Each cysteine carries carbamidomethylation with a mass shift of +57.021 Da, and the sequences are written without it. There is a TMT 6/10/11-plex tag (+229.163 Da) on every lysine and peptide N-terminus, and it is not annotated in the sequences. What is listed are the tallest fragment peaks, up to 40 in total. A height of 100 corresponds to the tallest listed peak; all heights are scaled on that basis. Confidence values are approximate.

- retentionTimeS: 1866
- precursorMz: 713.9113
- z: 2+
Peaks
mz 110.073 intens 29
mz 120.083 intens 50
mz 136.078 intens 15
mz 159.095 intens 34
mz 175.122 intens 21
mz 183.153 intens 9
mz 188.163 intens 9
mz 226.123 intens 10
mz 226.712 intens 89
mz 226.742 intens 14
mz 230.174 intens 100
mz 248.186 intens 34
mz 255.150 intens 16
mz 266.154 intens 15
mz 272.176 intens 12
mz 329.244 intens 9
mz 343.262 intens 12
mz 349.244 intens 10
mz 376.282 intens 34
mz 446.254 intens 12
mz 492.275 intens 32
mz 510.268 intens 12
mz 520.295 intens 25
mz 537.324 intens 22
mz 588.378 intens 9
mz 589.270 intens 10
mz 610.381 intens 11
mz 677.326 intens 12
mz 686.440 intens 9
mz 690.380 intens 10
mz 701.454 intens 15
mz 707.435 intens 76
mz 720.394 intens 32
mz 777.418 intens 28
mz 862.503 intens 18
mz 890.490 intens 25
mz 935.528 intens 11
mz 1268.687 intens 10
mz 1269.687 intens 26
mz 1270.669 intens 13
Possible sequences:
1. FDLN[Deamidated]GIPPAPR [99%]
Chemical formula: C63[13C]4H104N15[15N]O18; Monoisotopic mass: 1425.7819 Da; Error: +18.3 ppm; Explained intensity: 52%; Backbone bonds with an ion: 6 of 10; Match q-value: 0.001; Measured neutral mass: 1425.808 Da; Order not shown by the fragments: F1-D2, L3-N4, P7-A9
Explained peaks: 175.12 (y1), 272.18 (y2), 537.32 (y5), 707.44 (y7), 935.53 (y9), 492.28 (b2), 720.39 (b4), 777.42 (b5), 890.49 (b6), 255.15 (y2-NH3), 520.30 (y5-NH3), 349.24 (a1), 862.50 (a6), 266.15 (internal-PPA), 120.08 (imm(F)), 230.17 (cleaved tag)

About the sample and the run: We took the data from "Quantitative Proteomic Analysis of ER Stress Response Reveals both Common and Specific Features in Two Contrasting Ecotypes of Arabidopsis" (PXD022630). Source organism: Arabidopsis thaliana. The digesting enzyme was trypsin. The instrument in this experiment was Q Exactive; ions were fragmented by HCD.